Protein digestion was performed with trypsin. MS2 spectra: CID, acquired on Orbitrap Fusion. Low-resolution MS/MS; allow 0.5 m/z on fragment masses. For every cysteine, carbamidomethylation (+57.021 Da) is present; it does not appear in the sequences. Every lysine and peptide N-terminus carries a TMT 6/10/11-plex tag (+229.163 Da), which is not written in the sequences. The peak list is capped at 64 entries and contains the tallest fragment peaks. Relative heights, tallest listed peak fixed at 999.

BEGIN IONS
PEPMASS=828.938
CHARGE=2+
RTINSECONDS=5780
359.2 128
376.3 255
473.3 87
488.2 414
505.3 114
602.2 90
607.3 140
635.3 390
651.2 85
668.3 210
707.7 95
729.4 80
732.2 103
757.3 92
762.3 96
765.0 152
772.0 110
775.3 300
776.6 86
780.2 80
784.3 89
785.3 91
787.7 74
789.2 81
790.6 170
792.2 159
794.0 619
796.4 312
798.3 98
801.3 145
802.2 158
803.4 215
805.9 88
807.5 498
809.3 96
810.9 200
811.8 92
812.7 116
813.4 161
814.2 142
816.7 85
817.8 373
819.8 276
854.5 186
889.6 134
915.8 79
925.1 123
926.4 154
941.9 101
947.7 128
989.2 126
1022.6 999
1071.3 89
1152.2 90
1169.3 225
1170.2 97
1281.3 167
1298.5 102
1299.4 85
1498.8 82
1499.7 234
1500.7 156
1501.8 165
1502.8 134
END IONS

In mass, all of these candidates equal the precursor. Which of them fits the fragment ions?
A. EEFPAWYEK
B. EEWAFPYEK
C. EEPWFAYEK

A fits best. Looking at matched b and y ions, we get 16 for A, 11 for B and 10 for C.

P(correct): 99%
Matched peaks: 359.2 b1 | 376.3 y1 | 488.2 b2 | 505.3 y2 | 607.3 a3 | 635.3 b3 | 668.3 y3 | 775.3 a5 | 803.4 b5 | 819.8 precursor-H2O^2+ | 854.5 y4 | 1022.6 y6